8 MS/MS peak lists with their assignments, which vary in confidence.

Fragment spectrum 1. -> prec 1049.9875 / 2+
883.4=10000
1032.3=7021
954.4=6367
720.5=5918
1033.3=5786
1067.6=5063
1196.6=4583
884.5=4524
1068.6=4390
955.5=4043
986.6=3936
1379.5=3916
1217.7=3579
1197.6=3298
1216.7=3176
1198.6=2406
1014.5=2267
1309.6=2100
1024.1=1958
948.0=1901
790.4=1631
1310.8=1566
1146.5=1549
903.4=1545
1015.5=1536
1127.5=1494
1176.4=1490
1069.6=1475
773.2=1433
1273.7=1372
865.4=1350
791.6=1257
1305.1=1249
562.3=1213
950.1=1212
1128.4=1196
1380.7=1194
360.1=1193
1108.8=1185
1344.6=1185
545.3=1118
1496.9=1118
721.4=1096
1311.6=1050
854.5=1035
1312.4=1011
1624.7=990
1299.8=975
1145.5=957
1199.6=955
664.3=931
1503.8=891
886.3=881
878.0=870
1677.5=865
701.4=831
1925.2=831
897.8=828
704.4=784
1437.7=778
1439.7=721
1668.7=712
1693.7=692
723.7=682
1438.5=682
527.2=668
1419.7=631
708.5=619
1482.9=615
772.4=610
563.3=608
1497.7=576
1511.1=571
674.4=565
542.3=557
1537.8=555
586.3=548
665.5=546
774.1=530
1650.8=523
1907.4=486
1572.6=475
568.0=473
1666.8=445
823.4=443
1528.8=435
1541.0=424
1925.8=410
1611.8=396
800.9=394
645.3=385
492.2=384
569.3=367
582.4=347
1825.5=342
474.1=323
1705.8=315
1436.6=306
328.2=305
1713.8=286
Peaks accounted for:
328.2	b3-H2O
545.3	y6-NH3
562.3	y6
563.3	y6 13C
586.3	b6-H2O
645.3	y7-H2O
720.5	y8
721.4	y8 13C
772.4	b7-H2O
773.2	b7-NH3
774.1	b7-NH3 13C
790.4	b7
865.4	y9-H2O
883.4	y9
884.5	y9 13C
886.3	b8-NH3
903.4	b8
954.4	y10
955.5	y10 13C
1014.5	b9-H2O
1032.3	b9
1033.3	b9 13C
1067.6	y11
1127.5	b10-H2O
1128.4	b10-H2O 13C
1145.5	b10
1196.6	y12
1197.6	y12 13C
1216.7	b11
1309.6	y13
1379.5	b12
1419.7	b13-NH3
1436.6	b13
1537.8	b14
1624.7	b15
1666.8	y16
1693.7	b16-H2O
Candidate: (+42.01)-TSDSGNWIEIAYGTSSGGVR
Confidence: likely, 70%

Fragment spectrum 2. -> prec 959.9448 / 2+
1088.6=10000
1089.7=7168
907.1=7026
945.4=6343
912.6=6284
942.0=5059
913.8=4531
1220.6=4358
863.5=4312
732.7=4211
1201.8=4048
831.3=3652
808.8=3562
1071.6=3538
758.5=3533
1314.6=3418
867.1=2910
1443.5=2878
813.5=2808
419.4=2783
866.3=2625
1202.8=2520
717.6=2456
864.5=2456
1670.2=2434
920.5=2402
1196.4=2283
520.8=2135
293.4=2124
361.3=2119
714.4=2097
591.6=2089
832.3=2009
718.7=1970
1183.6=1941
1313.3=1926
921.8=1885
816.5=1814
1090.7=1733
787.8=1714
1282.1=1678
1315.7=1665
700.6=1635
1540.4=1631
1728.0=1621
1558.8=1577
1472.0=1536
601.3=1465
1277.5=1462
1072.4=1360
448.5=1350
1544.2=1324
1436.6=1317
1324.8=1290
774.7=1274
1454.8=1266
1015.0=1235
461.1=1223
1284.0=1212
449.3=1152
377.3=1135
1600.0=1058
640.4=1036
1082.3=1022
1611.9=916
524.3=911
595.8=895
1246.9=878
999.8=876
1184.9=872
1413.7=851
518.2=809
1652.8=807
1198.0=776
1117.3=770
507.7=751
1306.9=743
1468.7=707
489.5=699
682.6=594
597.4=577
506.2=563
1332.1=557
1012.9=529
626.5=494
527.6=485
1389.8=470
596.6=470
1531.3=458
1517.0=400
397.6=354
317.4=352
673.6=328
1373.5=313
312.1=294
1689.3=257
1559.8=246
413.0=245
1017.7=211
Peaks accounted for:
361.3	y3
601.3	y10++
758.5	y6
813.5	b7-H2O
831.3	b7
832.3	b7 13C
867.1	y14++
945.4	b8
1088.6	y9
1089.7	y9 13C
1201.8	y10
1202.8	y10 13C
1314.6	y11
1315.7	y11 13C
1443.5	y12
1558.8	b13
1559.8	b13 13C
Candidate: VSAW(+31.99)ELINSEYFSEGR
Confidence: probable, 85%
Chemical formula: C85H123N21O30
Monoisotopic mass: 1917.8745 Da
Taxon: Homo sapiens

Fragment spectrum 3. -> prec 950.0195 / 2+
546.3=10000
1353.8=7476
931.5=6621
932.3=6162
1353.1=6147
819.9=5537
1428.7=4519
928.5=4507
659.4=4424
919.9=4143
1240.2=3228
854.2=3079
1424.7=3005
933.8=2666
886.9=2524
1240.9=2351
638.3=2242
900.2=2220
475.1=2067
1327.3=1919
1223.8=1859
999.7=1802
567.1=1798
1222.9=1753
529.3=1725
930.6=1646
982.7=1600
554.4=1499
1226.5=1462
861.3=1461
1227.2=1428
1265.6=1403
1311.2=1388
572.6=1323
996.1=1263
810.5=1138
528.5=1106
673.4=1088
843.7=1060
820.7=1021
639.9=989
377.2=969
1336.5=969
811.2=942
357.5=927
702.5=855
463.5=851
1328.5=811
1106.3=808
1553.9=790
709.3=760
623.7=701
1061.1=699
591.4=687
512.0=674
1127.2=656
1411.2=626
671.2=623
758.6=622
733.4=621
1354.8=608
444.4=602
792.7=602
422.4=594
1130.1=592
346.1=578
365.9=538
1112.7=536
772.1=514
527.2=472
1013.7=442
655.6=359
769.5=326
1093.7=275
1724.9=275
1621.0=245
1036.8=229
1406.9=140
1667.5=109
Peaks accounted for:
346.1	y3
475.1	y4
529.3	y5-NH3
546.3	y5
554.4	b5-H2O
659.4	y6
673.4	b6
769.5	b7-H2O
811.2	y15-H2O++
819.9	y15++
900.2	b8
999.7	y9
1013.7	b9
1112.7	y10
1226.5	y11
1240.9	b11
1353.8	b12
1354.8	b12 13C
1406.9	b13-H2O
1424.7	b13
1428.7	y13
1553.9	b14
1621.0	y15-H2O
1724.9	b16
Candidate: (+26.02)-FSPLTTNLINLLAENGR
Confidence: probable, 90%
Monoisotopic mass: 1898.0262 Da
Taxon: Homo sapiens

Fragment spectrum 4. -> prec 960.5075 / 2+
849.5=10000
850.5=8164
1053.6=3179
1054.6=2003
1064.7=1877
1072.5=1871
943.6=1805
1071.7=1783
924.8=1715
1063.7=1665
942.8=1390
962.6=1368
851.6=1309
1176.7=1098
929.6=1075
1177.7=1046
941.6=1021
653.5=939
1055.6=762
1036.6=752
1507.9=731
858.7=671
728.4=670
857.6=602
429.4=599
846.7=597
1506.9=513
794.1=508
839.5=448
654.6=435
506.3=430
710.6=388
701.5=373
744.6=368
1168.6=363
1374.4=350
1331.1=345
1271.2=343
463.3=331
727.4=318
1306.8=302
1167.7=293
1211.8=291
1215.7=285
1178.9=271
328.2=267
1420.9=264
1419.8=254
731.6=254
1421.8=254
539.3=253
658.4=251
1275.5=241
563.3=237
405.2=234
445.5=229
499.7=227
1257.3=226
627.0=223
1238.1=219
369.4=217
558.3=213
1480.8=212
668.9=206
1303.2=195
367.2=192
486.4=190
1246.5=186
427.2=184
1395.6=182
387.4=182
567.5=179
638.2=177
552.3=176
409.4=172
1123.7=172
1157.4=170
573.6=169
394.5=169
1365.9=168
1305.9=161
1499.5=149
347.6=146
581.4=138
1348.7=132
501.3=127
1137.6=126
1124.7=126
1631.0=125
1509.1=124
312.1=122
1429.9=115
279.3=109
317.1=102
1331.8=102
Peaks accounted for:
405.2	y3
552.3	y4
653.5	y5 or y11++
710.6	y12++
727.4	b7-NH3
839.5	b8-H2O
849.5	y7
857.6	b8
941.6	b9-NH3
962.6	y8
1053.6	b10-H2O
1063.7	y9
1071.7	b10
1168.6	b11
1176.7	y10
1419.8	y12
1420.9	y12 13C
1506.9	y13
Candidate: LATQSNEITIPVTFE(+14.02)SR
Confidence: probable, 85%
Chemical formula: C84H138N22O29
Monoisotopic mass: 1919.0000 Da
Taxon: Homo sapiens

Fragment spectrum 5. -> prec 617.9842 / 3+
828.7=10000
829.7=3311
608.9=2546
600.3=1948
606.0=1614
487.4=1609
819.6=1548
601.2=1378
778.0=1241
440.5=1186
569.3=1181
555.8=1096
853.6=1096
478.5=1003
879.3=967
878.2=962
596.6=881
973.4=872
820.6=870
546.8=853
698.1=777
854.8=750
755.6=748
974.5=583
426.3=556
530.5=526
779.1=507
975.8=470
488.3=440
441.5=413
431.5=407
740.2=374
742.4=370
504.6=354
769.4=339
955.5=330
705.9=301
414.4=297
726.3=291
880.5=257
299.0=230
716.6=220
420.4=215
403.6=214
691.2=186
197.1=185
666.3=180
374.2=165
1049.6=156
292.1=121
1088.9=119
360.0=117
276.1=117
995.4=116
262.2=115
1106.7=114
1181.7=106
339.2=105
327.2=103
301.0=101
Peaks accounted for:
440.5	b8++
478.5	y9-H2O++
487.4	y9++
546.8	y10-H2O++ or y15-H2O+++
555.8	y10++
569.3	b16+++
698.1	y13++
742.4	b7
778.0	y14++
819.6	y15-H2O++
828.7	y15++
853.6	b16++
878.2	y16++
879.3	b8
955.5	y9-H2O
973.4	y9
974.5	y9 13C
1181.7	y11
Candidate: PVTC(+57.02)NVAHPATNTKVDK
Confidence: confident, 99%
Chemical formula: C78H130N24O26S
Monoisotopic mass: 1850.9309 Da

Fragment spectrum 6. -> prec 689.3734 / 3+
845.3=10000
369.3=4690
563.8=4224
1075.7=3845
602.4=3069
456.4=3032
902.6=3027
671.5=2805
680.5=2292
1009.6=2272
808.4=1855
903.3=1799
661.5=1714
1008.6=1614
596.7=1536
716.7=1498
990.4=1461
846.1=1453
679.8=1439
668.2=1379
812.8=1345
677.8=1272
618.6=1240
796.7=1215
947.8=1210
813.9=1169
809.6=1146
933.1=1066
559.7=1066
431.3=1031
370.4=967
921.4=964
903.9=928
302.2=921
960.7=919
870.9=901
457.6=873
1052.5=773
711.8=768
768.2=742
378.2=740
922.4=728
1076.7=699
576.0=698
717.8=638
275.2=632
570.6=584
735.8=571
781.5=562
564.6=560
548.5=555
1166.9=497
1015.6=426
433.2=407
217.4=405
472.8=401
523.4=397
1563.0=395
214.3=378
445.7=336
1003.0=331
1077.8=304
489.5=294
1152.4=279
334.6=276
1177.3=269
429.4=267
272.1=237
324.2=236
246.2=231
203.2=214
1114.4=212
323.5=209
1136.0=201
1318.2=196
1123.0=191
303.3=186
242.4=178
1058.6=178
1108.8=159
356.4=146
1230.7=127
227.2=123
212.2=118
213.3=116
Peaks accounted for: -
Candidate: no reliable match

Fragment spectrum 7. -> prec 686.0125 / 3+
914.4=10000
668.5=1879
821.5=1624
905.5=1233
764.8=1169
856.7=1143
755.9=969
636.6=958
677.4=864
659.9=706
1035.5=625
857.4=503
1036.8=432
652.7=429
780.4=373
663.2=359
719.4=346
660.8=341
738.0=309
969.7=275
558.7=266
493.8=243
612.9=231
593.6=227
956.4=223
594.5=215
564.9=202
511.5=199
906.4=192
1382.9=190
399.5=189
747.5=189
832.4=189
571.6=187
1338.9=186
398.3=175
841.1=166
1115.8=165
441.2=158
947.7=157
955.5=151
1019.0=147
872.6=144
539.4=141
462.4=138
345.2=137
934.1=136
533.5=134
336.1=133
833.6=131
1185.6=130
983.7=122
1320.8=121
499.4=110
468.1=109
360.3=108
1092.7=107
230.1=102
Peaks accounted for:
558.7	y10++
612.9	b11++
636.6	y11++
652.7	y17+++
719.4	y6
738.0	b13++
755.9	y13-NH3++ or y13-H2O++
764.8	y13++
856.7	y15++
914.4	y16++
Candidate: TQDALQQRPSVLHNTGM(+31.99)K
Confidence: probable, 85%
Chemical formula: C84H142N28O30S
Monoisotopic mass: 2055.0167 Da
Taxon: Homo sapiens

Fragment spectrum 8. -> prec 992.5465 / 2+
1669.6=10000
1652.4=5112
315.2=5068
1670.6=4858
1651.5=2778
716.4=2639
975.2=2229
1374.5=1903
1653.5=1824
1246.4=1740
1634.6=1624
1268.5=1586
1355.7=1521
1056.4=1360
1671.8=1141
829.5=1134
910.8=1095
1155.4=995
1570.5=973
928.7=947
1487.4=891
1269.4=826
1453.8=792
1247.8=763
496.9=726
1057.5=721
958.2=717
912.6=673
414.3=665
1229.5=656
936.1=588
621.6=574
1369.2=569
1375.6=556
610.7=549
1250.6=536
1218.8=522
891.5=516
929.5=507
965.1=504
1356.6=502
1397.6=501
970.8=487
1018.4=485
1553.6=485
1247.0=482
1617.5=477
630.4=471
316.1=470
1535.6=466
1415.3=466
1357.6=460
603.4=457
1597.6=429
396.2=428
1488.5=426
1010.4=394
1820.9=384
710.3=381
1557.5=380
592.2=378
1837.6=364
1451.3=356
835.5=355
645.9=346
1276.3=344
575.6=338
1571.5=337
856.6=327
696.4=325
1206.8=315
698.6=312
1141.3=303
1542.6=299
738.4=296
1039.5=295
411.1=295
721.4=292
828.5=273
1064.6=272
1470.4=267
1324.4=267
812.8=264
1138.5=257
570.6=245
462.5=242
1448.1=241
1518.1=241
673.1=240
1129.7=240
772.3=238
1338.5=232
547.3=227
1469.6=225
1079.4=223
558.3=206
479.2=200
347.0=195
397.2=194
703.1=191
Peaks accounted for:
315.2	y3
396.2	y4-H2O
414.3	y4
479.2	b5-H2O
592.2	b6-H2O
710.3	a7
716.4	y7
738.4	b7
829.5	y8
1056.4	b9 or y10
1138.5	b10-NH3
1155.4	b10
1229.5	y11-NH3
1246.4	y11
1250.6	b11-H2O
1268.5	b11
1269.4	b11 13C
1338.5	b12-NH3
1355.7	b12
1374.5	y12
1375.6	y12 13C
1487.4	y13
1488.5	y13 13C
1553.6	b14-NH3
1570.5	b14
1571.5	b14 13C
1669.6	b15
1670.6	b15 13C
1820.9	b17-NH3
Candidate: SPAQILQW(+3.99)QVLSNTVPAK
Confidence: probable, 85%
Chemical formula: C89H146N24O27
Monoisotopic mass: 1983.0789 Da
Taxon: Bos taurus

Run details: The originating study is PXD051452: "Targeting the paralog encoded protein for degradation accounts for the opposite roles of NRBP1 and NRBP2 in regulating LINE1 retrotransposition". The sample analysed here came from Homo sapiens. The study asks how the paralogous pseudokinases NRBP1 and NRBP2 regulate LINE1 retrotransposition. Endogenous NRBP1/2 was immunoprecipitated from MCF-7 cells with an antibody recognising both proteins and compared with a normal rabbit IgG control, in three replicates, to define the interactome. Peptides were produced with trypsin as the protease. Fragments were measured at unit resolution, so match them within 0.5 m/z.